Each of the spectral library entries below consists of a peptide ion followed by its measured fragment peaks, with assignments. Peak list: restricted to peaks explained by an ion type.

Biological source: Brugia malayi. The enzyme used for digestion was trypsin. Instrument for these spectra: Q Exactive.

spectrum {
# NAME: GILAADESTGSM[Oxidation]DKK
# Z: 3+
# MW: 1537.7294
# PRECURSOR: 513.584
mass/charge Height      Ion
-----------------------------------
143.117     999         a2
684.816     414         y13^2
628.274     389         y12^2
129.102     313         y1-H2O
592.756     260         y11^2
171.112     242         b2
275.207     121         y2
869.399     111         y8
102.055     96          Imm-E
147.112     90          y1
681.321     86          y6
258.108     85          int. AAD
782.369     80          y7
805.402     78          y8-CH4SO
284.196     74          b3
557.238     73          y10^2
130.086     71          y1-NH3
718.369     70          y7-CH4SO
617.323     66          y6-CH4SO
652.817     65          y13-CH4SO^2
596.276     56          y12-CH4SO^2
372.222     46          y3-H2O
560.757     45          y11-CH4SO^2
390.233     42          y3
499.724     41          y9^2
934.443     37          y9-CH4SO
998.446     37          y9
}
Confidence in the match: 99%

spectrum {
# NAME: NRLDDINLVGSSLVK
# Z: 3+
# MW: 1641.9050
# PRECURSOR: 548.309
mass/charge Height      Ion
-----------------------------------
614.288     999         b5
590.349     883         y6
841.414     752         b7
689.417     607         y7
129.102     345         y1-H2O
727.372     312         b6
147.113     192         y1
954.498     183         b8
499.264     179         b4
215.139     179         y4-NH3^2
254.125     164         b2-NH3
802.501     136         y8
477.752     132         b8^2
246.181     100         y2
926.498     97          a8
542.304     95          prec-H2O^3
271.151     94          b2
421.211     94          b7^2
130.086     94          y1-NH3
345.175     92          int. GSSL
813.420     78          a7
}
Confidence in the match: 99%

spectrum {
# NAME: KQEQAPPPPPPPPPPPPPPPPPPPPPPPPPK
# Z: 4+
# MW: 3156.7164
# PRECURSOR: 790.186
mass/charge Height      Ion
-----------------------------------
585.295     999         b5
292.164     953         int. PPP
341.677     899         b6^2
389.217     894         int. PPPP
341.216     742         y3
195.112     679         int. PP
438.270     665         y4
487.259     561         b9^2
390.202     556         b7^2
632.371     537         y6
438.730     511         b8^2
729.425     497         y7
559.321     490         y11^2
486.270     449         int. PPPPP
584.312     410         b11^2
167.117     369         int. PP-CO
535.321     347         y5
511.296     318         y10^2 M+1
583.320     305         int. PPPPPP
656.371     301         y13^2
826.475     290         y8
510.794     269         y10^2
850.978     255         y17^2 M+1
244.164     253         y2
129.102     246         y1-H2O
923.528     233         y9
704.899     219         y14^2
778.414     201         b15^2
147.112     195         y1
1021.580    180         y10 M+1
608.348     176         y12^2 M+1
1020.576    175         y10
973.505     163         b9
1070.555    155         b10
682.351     155         b6
430.219     152         b8-NH3^2
607.846     147         y12^2
462.269     145         y9^2
729.885     145         b14^2
850.473     144         y17^2
899.010     140         y18^2
}
Confidence in the match: 99%